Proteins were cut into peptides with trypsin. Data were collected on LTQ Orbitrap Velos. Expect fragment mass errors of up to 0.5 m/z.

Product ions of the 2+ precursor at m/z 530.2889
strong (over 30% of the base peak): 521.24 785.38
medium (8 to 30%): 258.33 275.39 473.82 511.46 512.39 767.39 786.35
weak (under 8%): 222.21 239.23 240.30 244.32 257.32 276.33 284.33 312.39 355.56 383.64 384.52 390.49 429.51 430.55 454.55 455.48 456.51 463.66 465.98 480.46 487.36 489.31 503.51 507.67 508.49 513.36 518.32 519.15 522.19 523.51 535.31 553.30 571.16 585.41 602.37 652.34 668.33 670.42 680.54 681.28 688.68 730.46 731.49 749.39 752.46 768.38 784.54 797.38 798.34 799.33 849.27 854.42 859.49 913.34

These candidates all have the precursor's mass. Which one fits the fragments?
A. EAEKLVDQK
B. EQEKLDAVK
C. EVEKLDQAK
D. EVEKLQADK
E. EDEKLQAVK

A (EAEKLVDQK). Matches (b and y ions) = 12 for A, 3 for B, 2 for C, 3 for D and 2 for E.

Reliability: very high
Matched peaks: {"521.24": "prec-H2O 2+", "785.38": "b7", "767.39": "b7-H2O", "275.39": "y2", "786.35": "b7 isotope", "257.32": "y2-H2O", "602.37": "y5", "489.31": "y4", "730.46": "y6", "465.98": "y8 2+", "670.42": "b6", "652.34": "b6-H2O", "731.49": "y6 isotope"}